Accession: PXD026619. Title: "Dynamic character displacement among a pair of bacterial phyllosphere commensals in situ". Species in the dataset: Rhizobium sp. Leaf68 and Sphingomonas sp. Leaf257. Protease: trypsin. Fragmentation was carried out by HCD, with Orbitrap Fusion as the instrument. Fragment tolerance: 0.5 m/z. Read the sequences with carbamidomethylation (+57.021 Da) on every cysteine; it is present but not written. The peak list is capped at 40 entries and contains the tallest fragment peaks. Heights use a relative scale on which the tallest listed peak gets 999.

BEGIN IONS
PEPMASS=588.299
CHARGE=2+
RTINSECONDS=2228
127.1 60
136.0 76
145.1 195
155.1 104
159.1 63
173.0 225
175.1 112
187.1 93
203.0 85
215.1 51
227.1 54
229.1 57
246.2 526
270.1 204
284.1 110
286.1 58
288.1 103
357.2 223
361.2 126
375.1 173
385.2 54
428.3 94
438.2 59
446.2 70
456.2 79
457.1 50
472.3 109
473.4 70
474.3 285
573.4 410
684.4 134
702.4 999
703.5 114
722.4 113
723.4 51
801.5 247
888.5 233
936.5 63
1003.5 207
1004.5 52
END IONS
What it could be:
- ATDSVEVIDAR 0.99
Molecular formula: C48H82N14O20 | Calculated monoisotopic mass: 1174.5830 Da | Cleavages seen: 8 of 10 | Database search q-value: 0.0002
Fragment assignments:
145.1	a2+
155.1	b2-H2O+
173.0	b2+
175.1	y1+
229.1	y2-NH3+
246.2	y2+
270.1	b3-H2O+
288.1	b3+
357.2	b4-H2O+
361.2	y3+
375.1	b4+
446.2	a5+
474.3	y4+ or b5+
573.4	y5+
684.4	y6-H2O+ or b7-H2O+
702.4	y6+
703.5	y6+ isotope
801.5	y7+
888.5	y8+
1003.5	y9+
1004.5	y9+ isotope